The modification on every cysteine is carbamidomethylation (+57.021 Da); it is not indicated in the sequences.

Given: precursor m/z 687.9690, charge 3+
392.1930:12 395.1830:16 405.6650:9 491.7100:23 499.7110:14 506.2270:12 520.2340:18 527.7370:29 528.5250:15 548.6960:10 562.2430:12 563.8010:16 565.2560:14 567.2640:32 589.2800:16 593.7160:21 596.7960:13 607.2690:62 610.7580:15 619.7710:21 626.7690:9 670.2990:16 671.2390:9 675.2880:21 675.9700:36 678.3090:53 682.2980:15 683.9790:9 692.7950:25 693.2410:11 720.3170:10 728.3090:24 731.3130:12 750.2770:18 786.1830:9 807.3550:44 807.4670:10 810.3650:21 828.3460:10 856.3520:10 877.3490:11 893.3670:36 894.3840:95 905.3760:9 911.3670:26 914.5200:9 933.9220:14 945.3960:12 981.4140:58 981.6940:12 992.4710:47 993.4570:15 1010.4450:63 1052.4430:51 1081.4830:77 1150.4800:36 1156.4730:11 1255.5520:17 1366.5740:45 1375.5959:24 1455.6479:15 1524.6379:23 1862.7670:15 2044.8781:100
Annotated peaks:
520.2340 y4
607.2690 y5
678.3090 y6
807.3550 y7
894.3840 y8
981.4140 y9
1052.4430 y10
405.6650 b7++
911.3670 b8
1010.4450 b9
1081.4830 b10
1255.5520 b12
692.7950 b13++
1455.6479 b14
728.3090 b14++
877.3490 y8-NH3
567.2640 y11-H2O++
893.3670 b8-H2O
1150.4800 b11-H2O
619.7710 b12-NH3++
1366.5740 b13-H2O
1524.6379 b15-H2O
682.2980 parent-NH3+++
Suggested sequence: VHDDVN[Deamidated]ETVASSEASEESR (0.85) or other (0.15)
Molecular formula: C81H128N24O39; Matched intensity: 55%; Backbone bonds with an ion: 9 of 18; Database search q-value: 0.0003; Taxon: Phytophthora nicotianae; Neutral mass: 2060.885 Da

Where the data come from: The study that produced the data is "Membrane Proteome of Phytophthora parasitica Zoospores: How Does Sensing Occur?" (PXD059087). The sample analysed here came from Phytophthora nicotianae. Protein digestion was performed with trypsin. MS used: timsTOF Pro.